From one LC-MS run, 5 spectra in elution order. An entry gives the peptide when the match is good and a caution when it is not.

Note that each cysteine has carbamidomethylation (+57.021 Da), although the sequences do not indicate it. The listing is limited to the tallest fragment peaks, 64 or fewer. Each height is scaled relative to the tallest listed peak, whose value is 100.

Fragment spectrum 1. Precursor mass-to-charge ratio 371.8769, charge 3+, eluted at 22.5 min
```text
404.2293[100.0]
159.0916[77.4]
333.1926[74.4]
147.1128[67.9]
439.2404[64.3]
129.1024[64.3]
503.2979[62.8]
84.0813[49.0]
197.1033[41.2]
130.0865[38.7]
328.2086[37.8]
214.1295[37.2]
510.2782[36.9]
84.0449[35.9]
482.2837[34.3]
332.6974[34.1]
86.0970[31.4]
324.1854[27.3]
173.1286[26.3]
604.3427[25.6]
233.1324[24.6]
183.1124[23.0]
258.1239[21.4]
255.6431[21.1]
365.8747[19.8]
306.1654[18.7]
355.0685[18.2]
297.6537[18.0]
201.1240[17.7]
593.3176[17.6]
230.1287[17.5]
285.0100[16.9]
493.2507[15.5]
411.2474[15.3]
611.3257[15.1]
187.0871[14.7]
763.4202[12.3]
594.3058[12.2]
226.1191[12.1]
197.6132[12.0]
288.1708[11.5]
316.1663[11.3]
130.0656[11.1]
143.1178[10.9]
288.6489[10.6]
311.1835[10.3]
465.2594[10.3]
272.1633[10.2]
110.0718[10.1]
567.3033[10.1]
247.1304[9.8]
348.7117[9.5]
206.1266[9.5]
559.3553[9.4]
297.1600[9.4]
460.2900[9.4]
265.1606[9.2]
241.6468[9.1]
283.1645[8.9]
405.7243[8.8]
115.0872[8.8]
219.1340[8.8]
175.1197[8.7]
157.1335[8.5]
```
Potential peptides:
#1 GRPQATVAWK - 99%
Protein's organism: Mus musculus
Peak annotations:
```text
404.2293[100.0] y3
159.0916[77.4] Imm-W
333.1926[74.4] y2
147.1128[67.9] y1
439.2404[64.3] b4
129.1024[64.3] y1-H2O
503.2979[62.8] y4
84.0813[49.0] Imm-K-NH3
197.1033[41.2] b2-NH3
130.0865[38.7] y1-NH3
328.2086[37.8] none
214.1295[37.2] b2
510.2782[36.9] b5
84.0449[35.9] Imm-Q-NH3
482.2837[34.3] a5
332.6974[34.1] none
86.0970[31.4] none
324.1854[27.3] none
173.1286[26.3] internal TV-CO
604.3427[25.6] y5
233.1324[24.6] none
183.1124[23.0] internal TV-H2O
258.1239[21.4] internal AW
255.6431[21.1] b5^2
365.8747[19.8] parent-H2O^3
306.1654[18.7] b6^2
355.0685[18.2] none
297.6537[18.0] b6-NH3^2
201.1240[17.7] internal TV
593.3176[17.6] b6-H2O
230.1287[17.5] internal AW-CO
285.0100[16.9] none
493.2507[15.5] b5-NH3
411.2474[15.3] a4
611.3257[15.1] b6
187.0871[14.7] none
763.4202[12.3] b8-H2O
594.3058[12.2] b6-NH3
226.1191[12.1] internal PQ
197.6132[12.0] none
288.1708[11.5] none
316.1663[11.3] y2-NH3
130.0656[11.1] none
143.1178[10.9] none
288.6489[10.6] none
311.1835[10.3] b3
465.2594[10.3] none
272.1633[10.2] none
110.0718[10.1] none
567.3033[10.1] none
247.1304[9.8] b5-NH3^2
348.7117[9.5] none
206.1266[9.5] none
559.3553[9.4] none
297.1600[9.4] b6-H2O^2
460.2900[9.4] none
265.1606[9.2] none
241.6468[9.1] none
283.1645[8.9] none
405.7243[8.8] none
115.0872[8.8] none
219.1340[8.8] none
175.1197[8.7] none
157.1335[8.5] none
```

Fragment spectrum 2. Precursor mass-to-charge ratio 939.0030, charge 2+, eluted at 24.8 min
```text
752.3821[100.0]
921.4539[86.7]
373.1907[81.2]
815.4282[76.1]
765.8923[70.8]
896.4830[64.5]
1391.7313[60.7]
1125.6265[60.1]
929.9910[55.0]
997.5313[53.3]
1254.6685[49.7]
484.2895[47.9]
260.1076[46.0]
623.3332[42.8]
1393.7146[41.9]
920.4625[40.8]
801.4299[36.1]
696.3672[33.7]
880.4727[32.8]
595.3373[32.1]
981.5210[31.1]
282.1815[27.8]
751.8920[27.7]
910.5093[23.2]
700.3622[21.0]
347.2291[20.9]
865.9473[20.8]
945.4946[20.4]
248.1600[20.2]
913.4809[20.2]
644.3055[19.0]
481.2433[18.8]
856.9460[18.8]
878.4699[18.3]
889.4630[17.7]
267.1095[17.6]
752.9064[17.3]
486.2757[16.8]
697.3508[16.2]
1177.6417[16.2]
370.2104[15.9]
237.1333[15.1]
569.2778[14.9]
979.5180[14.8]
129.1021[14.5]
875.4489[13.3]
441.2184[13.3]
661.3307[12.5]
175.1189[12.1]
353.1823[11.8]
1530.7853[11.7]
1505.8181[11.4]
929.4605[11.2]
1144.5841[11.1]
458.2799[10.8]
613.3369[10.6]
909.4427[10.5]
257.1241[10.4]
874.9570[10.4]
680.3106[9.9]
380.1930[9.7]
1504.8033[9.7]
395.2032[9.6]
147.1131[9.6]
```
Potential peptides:
#1 VCLLHEKTPVSEHVTK - 99%
Protein's organism: Mus musculus
Peak annotations:
```text
752.3821[100.0] b6
921.4539[86.7] none
373.1907[81.2] b3
815.4282[76.1] b14^2
765.8923[70.8] b13^2
896.4830[64.5] y8
1391.7313[60.7] y12
1125.6265[60.1] y10
929.9910[55.0] parent-H2O^2
997.5313[53.3] y9
1254.6685[49.7] y11
484.2895[47.9] y4
260.1076[46.0] b2
623.3332[42.8] b5
1393.7146[41.9] b12
920.4625[40.8] none
801.4299[36.1] none
696.3672[33.7] y12^2
880.4727[32.8] b7
595.3373[32.1] a5
981.5210[31.1] b8
282.1815[27.8] none
751.8920[27.7] none
910.5093[23.2] none
700.3622[21.0] y6
347.2291[20.9] y3
865.9473[20.8] b15^2
945.4946[20.4] none
248.1600[20.2] y2
913.4809[20.2] none
644.3055[19.0] none
481.2433[18.8] none
856.9460[18.8] b15-H2O^2
878.4699[18.3] y8-H2O
889.4630[17.7] y15^2
267.1095[17.6] internal HE
752.9064[17.3] y13^2
486.2757[16.8] b4
697.3508[16.2] none
1177.6417[16.2] b10
370.2104[15.9] none
237.1333[15.1] internal HV
569.2778[14.9] none
979.5180[14.8] y9-H2O
129.1021[14.5] y1-H2O
875.4489[13.3] none
441.2184[13.3] none
661.3307[12.5] none
175.1189[12.1] none
353.1823[11.8] none
1530.7853[11.7] b13
1505.8181[11.4] y13 M+1
929.4605[11.2] none
1144.5841[11.1] none
458.2799[10.8] a4
613.3369[10.6] y5
909.4427[10.5] none
257.1241[10.4] none
874.9570[10.4] none
680.3106[9.9] none
380.1930[9.7] internal LHE
1504.8033[9.7] y13
395.2032[9.6] internal HEK
147.1131[9.6] y1
```

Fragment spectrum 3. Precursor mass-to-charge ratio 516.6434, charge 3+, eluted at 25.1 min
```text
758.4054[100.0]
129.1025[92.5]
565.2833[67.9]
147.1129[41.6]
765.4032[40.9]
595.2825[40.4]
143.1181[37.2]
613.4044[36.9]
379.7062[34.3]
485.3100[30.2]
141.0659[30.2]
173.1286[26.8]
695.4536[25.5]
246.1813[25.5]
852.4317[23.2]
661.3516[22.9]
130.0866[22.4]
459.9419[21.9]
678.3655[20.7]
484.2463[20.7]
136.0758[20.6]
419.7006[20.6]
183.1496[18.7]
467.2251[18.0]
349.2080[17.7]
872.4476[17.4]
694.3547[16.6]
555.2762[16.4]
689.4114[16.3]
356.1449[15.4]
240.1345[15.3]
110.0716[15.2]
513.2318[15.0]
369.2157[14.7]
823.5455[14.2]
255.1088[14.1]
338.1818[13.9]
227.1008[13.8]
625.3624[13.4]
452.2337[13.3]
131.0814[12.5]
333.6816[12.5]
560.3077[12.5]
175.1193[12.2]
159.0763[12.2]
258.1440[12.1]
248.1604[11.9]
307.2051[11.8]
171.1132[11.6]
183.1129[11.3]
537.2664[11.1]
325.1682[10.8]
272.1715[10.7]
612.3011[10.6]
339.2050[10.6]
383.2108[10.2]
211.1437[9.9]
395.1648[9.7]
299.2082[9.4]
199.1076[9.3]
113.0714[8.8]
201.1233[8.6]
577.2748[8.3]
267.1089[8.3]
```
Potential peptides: no confident match
Part of the spectrum fits: SIHEQVSSISETTK (3+), giving y1 147.11, b2 201.12, y2 248.16, b3 338.18, y3 349.21, b4 467.23, y5 565.28, b5 595.28, y6 678.37, b6 694.35, y7 765.40, y8 852.43

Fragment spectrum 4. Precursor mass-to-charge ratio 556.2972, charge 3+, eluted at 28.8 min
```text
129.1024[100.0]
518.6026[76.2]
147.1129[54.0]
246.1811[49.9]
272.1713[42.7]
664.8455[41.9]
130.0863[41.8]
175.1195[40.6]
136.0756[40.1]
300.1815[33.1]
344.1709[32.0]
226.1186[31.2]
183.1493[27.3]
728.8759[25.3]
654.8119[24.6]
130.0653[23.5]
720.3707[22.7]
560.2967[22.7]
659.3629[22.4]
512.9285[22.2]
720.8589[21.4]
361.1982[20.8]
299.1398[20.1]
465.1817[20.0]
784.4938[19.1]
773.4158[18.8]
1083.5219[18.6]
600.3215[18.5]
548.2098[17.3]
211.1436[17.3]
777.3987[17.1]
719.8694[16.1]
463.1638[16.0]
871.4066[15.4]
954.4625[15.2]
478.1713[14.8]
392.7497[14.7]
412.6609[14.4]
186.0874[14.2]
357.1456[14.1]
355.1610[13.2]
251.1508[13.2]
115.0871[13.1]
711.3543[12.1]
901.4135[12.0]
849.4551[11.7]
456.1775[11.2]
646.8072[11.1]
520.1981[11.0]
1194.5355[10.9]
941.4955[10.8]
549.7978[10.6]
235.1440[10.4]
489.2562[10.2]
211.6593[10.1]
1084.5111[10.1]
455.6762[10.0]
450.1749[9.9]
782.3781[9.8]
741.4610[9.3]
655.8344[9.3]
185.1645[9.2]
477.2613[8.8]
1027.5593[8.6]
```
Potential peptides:
#1 LPQETAGNDRPIEVK - 99%
Protein's organism: Mus musculus
Peak annotations:
```text
129.1024[100.0] y1-H2O
518.6026[76.2] y14^3
147.1129[54.0] y1
246.1811[49.9] y2
272.1713[42.7] none
664.8455[41.9] y12^2
130.0863[41.8] y1-NH3
175.1195[40.6] none
136.0756[40.1] none
300.1815[33.1] none
344.1709[32.0] none
226.1186[31.2] none
183.1493[27.3] a2
728.8759[25.3] y13^2
654.8119[24.6] none
130.0653[23.5] none
720.3707[22.7] y13-H2O^2 M+1
560.2967[22.7] none
659.3629[22.4] none
512.9285[22.2] none
720.8589[21.4] none
361.1982[20.8] none
299.1398[20.1] none
465.1817[20.0] none
784.4938[19.1] none
773.4158[18.8] none
1083.5219[18.6] none
600.3215[18.5] y11^2
548.2098[17.3] none
211.1436[17.3] b2
777.3987[17.1] y14^2
719.8694[16.1] y13-H2O^2
463.1638[16.0] none
871.4066[15.4] none
954.4625[15.2] none
478.1713[14.8] none
392.7497[14.7] none
412.6609[14.4] none
186.0874[14.2] none
357.1456[14.1] none
355.1610[13.2] internal PQE
251.1508[13.2] none
115.0871[13.1] none
711.3543[12.1] b13^2
901.4135[12.0] none
849.4551[11.7] none
456.1775[11.2] none
646.8072[11.1] none
520.1981[11.0] none
1194.5355[10.9] none
941.4955[10.8] none
549.7978[10.6] y10^2
235.1440[10.4] none
489.2562[10.2] none
211.6593[10.1] none
1084.5111[10.1] none
455.6762[10.0] none
450.1749[9.9] none
782.3781[9.8] none
741.4610[9.3] y6
655.8344[9.3] y12-H2O^2
185.1645[9.2] none
477.2613[8.8] none
1027.5593[8.6] y9
```

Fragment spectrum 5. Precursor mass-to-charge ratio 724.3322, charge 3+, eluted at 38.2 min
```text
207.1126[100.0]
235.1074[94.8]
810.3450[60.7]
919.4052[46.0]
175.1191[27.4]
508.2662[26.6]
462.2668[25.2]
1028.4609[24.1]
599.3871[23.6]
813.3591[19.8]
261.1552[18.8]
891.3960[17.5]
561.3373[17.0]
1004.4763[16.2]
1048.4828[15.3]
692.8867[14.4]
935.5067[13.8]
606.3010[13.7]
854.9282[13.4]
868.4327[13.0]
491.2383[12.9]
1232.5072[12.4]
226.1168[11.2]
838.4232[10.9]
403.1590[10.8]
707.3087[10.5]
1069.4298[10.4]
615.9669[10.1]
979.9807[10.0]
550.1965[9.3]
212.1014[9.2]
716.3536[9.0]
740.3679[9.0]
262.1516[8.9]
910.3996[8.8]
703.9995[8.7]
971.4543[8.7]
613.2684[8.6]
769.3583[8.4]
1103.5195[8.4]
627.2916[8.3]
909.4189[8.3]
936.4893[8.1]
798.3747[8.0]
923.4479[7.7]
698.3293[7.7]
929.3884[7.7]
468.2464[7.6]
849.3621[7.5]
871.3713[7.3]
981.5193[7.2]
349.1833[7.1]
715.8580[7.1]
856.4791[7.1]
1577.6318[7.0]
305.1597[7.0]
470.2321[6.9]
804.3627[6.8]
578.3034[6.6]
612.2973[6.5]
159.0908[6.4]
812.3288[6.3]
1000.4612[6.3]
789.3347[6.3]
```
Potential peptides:
#1 SFVPDKGAHYCVPCYENK - 90%
Protein's organism: Mus musculus
Peak annotations:
```text
207.1126[100.0] a2
235.1074[94.8] b2
810.3450[60.7] y6
919.4052[46.0] y15^2
175.1191[27.4] none
508.2662[26.6] none
462.2668[25.2] none
1028.4609[24.1] none
599.3871[23.6] none
813.3591[19.8] y13^2
261.1552[18.8] y2
891.3960[17.5] b15^2
561.3373[17.0] none
1004.4763[16.2] none
1048.4828[15.3] none
692.8867[14.4] none
935.5067[13.8] none
606.3010[13.7] internal PDKGAH
854.9282[13.4] none
868.4327[13.0] none
491.2383[12.9] none
1232.5072[12.4] y9
226.1168[11.2] none
838.4232[10.9] none
403.1590[10.8] none
707.3087[10.5] none
1069.4298[10.4] y8
615.9669[10.1] none
979.9807[10.0] none
550.1965[9.3] internal PCYE
212.1014[9.2] none
716.3536[9.0] none
740.3679[9.0] none
262.1516[8.9] none
910.3996[8.8] y15-H2O^2
703.9995[8.7] none
971.4543[8.7] none
613.2684[8.6] y15^3
769.3583[8.4] none
1103.5195[8.4] none
627.2916[8.3] none
909.4189[8.3] y7
936.4893[8.1] none
798.3747[8.0] none
923.4479[7.7] none
698.3293[7.7] none
929.3884[7.7] none
468.2464[7.6] none
849.3621[7.5] none
871.3713[7.3] none
981.5193[7.2] none
349.1833[7.1] none
715.8580[7.1] none
856.4791[7.1] none
1577.6318[7.0] none
305.1597[7.0] none
470.2321[6.9] b9^2
804.3627[6.8] y13-H2O^2
578.3034[6.6] none
612.2973[6.5] none
159.0908[6.4] none
812.3288[6.3] none
1000.4612[6.3] none
789.3347[6.3] none
```

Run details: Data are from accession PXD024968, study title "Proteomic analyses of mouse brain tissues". The sample was sourced from Mus musculus. For digestion, trypsin was used. The instrument in this experiment was Q Exactive HF; ions were fragmented by HCD.